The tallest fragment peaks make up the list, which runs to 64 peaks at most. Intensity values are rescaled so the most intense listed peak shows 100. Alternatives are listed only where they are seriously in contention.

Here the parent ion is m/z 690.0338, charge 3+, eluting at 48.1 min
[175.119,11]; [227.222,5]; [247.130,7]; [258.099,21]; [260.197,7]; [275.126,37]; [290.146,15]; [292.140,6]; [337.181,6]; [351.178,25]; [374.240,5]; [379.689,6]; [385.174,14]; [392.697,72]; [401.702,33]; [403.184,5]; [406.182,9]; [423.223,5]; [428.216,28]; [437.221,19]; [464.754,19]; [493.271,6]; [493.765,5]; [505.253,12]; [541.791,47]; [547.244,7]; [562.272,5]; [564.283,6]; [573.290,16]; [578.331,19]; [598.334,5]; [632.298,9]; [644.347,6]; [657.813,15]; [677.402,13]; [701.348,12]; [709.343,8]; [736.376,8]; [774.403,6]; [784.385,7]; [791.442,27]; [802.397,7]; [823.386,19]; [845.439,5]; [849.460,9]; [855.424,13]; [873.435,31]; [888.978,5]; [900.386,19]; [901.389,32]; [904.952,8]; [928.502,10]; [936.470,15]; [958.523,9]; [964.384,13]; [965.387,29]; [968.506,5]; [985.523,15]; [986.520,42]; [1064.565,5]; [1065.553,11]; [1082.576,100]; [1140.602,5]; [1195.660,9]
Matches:
1) HHQGLQTALPGHNVGFNIK (0.99)
Modified residues: none
Mass error: +1.6 ppm
Explained intensity: 73%
Backbone bonds with an ion: 16 of 18
Source protein: Elongation factor 1-alpha (eef1a1l3, Q7ZWA1)
Location: 320-338
Taxon: Danio rerio
Peptide ends: one end was not made by the enzyme
Order taken from the database: G4-L5, I18-K19
Fragment ions:
a2 247.130
y2 260.197
b2 275.126
internal PGH 292.140
b6^2+ 351.178
y3 374.240
b3-18 385.174
b7-18^2+ 392.697
b7^2+ 401.702
b3 403.184
internal PGHN 406.182
b8-18^2+ 428.216
b8^2+ 437.221
y8^2+ 464.754
b9^2+ 493.765
internal PGHNV 505.253
y10^2+ 541.791
internal PGHNVG 562.272
b5 573.290
y5 578.331
y11^2+ 598.334
y18^3+ 644.347
y6 677.402
b6 701.348
b15^2+ 774.403
b7-18 784.385
y7 791.442
b7 802.397
a8 845.439
b8-18 855.424
b8 873.435
y17-17^2+ 888.978
b17^2+ 904.952
y8 928.502
a9 958.523
b9-18 968.506
y9 985.523
b9 986.520
b10-18 1065.553
y10 1082.576
b11 1140.602
y11 1195.660

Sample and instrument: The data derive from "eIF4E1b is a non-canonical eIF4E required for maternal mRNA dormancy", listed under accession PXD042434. Sampled organism(s): Danio rerio. Protease for the digest: trypsin. Which fragmentation method? HCD.